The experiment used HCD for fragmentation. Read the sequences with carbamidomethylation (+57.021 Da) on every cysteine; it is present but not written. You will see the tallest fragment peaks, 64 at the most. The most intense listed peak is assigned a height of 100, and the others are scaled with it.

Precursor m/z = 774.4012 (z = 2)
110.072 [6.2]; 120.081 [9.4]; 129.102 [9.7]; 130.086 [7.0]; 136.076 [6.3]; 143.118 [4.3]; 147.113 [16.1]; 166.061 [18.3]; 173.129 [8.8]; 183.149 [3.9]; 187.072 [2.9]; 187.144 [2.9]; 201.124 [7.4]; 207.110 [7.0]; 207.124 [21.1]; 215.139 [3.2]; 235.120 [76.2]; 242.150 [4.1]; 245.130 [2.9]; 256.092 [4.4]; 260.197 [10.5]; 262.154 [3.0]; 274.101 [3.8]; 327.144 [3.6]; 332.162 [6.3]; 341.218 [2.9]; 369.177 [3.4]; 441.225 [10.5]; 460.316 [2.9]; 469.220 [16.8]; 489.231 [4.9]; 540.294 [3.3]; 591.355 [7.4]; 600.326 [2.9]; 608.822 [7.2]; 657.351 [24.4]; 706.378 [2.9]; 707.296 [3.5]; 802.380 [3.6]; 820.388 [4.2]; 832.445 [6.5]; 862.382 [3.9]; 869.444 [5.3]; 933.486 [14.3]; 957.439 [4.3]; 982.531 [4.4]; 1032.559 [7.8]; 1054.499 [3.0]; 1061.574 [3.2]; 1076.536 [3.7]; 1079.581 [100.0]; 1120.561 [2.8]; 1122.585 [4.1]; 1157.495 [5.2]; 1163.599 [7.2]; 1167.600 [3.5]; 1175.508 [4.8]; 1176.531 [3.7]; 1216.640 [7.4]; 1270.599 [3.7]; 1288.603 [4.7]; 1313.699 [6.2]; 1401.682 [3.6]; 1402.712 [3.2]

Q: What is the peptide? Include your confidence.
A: SFPHPLYN[Deamidated]MSLLK
How sure: near certain
Runners-up: none close

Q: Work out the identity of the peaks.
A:
  147.113 y1
  260.197 y2
  460.316 y4
  591.355 y5
  706.378 y6
  869.444 y7
  982.531 y8
  1079.581 y9
  540.294 y9^2
  1216.640 y10
  608.822 y10^2
  1313.699 y11
  657.351 y11^2
  332.162 b3
  469.220 b4
  957.439 b8
  1175.508 b10
  1288.603 b11
  1401.682 b12
  129.102 y1-18
  130.086 y1-17
  1061.574 y9-18
  1157.495 b10-18
  1270.599 b11-18
  207.110 a2
  441.225 a4
  173.129 internal SL-28
  201.124 internal SL
  207.124 internal PH-28
  235.120 internal PH
  245.130 internal FP
  489.231 internal PLYN[Deamidated]
  110.072 H immonium
  120.081 F immonium
  136.076 Y immonium

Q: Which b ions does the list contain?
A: b3, b4, b8, b10, b11 and b12.

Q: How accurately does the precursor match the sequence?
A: Computed m/z 774.4000, giving +1.6 ppm error.

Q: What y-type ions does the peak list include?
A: y1, y2, y4, y5, y6, y7, y8, y9, y10 and y11.

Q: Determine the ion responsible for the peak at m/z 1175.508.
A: The identity of the m/z 1175.508 peak is b10: the first 10 residues (SFPHPLYNMS), charge 1+.